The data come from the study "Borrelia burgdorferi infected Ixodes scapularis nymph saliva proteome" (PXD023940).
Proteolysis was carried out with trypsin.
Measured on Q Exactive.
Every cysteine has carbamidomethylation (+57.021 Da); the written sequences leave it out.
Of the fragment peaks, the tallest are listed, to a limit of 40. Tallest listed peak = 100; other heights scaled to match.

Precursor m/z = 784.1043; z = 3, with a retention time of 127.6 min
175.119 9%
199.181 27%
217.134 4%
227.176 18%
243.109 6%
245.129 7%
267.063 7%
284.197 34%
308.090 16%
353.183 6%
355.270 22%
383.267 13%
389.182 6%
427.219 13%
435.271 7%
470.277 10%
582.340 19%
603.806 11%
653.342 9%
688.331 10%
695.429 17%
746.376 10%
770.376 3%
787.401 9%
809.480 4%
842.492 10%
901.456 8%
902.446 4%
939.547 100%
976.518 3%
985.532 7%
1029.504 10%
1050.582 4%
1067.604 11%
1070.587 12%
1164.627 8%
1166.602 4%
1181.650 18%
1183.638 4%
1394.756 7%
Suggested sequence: LIGVPSLEFNVNQPFLFFIR - confident, 99%
Mods: none
Theoretical neutral mass: 2349.2885 Da
Share of listed intensity explained: 77%
Backbone bonds with an ion: 14 of 19
Matched peaks:
175.119 9% [y1]
199.181 27% [a2]
217.134 4% [internal PF-CO]
227.176 18% [b2]
243.109 6% [internal NQ]
245.129 7% [internal PF]
267.063 7% [unassigned]
284.197 34% [b3]
308.090 16% [unassigned]
353.183 6% [unassigned]
355.270 22% [a4]
383.267 13% [b4]
389.182 6% [unassigned]
427.219 13% [internal PSLE]
435.271 7% [y3]
470.277 10% [y7++]
582.340 19% [y4]
603.806 11% [unassigned]
653.342 9% [unassigned]
688.331 10% [internal PSLEFN]
695.429 17% [y5]
746.376 10% [unassigned]
770.376 3% [unassigned]
787.401 9% [unassigned]
809.480 4% [b8]
842.492 10% [y6]
901.456 8% [unassigned]
902.446 4% [unassigned]
939.547 100% [y7]
976.518 3% [unassigned]
985.532 7% [unassigned]
1029.504 10% [unassigned]
1050.582 4% [y8-NH3]
1067.604 11% [y8]
1070.587 12% [b10]
1164.627 8% [y9-NH3]
1166.602 4% [unassigned]
1181.650 18% [y9]
1183.638 4% [unassigned]
1394.756 7% [y11]